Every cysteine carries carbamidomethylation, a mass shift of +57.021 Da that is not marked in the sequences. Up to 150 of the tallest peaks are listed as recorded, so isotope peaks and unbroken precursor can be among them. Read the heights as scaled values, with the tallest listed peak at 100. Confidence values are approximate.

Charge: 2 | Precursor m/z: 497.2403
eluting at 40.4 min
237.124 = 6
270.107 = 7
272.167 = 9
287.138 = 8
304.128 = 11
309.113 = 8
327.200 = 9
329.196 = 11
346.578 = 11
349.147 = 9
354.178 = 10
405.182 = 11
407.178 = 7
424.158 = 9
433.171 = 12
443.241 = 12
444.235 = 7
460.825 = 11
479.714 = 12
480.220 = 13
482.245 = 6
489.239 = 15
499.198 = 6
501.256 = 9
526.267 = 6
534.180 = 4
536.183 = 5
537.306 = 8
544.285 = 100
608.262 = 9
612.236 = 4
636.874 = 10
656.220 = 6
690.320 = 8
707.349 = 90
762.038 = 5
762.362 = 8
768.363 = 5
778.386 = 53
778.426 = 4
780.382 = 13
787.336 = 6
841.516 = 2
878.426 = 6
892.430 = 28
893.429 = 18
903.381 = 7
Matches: {"TNAYTNGPR": 0.99}
Modifications: none; Formula: C41H64N14O15; Monoisotopic mass: 992.4676 Da; Cleavages seen: 6 of 8; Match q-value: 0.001; From protein: SusC-like TonB-dependent receptor (Fjoh_0403, A5FMY7); Organism: Flavobacterium johnsoniae; Observed mass: 992.466 Da; Residues whose order the peaks leave open: G7-R9
Annotated peaks:
- 270.107: b3-NH3+
- 287.138: b3+
- 329.196: y3+
- 354.178: y6++
- 433.171: b4-NH3+
- 443.241: y4+
- 544.285: y5+
- 690.320: y6-NH3+
- 707.349: y6+
- 778.386: y7+
- 892.430: y8+
- 893.429: y8+ isotope

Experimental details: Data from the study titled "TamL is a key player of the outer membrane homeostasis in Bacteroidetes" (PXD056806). The sample analysed here came from Flavobacterium johnsoniae. Experimental condition: medium: CYE medium. The enzyme used for digestion was trypsin. The measurements were made on timsTOF Pro.